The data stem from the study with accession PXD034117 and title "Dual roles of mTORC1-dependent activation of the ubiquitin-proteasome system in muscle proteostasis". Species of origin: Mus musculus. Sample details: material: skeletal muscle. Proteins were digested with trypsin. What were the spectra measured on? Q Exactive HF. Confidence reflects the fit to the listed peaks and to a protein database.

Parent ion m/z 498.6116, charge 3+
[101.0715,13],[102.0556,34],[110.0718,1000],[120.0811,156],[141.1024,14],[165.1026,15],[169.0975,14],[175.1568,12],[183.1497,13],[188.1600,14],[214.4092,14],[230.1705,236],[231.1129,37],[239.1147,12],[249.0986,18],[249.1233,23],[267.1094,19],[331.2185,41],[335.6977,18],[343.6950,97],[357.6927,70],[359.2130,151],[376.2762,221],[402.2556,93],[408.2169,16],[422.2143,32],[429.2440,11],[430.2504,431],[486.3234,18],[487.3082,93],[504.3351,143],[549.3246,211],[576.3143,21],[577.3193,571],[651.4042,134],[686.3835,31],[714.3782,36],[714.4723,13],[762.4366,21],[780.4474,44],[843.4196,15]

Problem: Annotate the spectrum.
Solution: immonium Q at 101.0715, immonium E at 102.0556, immonium H at 110.0718, immonium F at 120.0811, intact tag at 230.1705, internal-HE-CO at 239.1147, internal-HE-H2O at 249.0986, internal-HE at 267.1094, a1 at 331.2185, b4^2+ at 357.6927, b1 at 359.2130, y1 at 376.2762, a2 at 402.2556, b5^2+ at 422.2143, b2 at 430.2504, y2-H2O at 486.3234, y2-NH3 at 487.3082, y2 at 504.3351, a3 at 549.3246, b3 at 577.3193, y3 at 651.4042, a4 at 686.3835, b4 at 714.3782, y4-H2O at 762.4366, y4 at 780.4474, b5 at 843.4196

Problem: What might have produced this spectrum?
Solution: [TMT6plex]-EAFHEFQK[TMT6plex] (secure)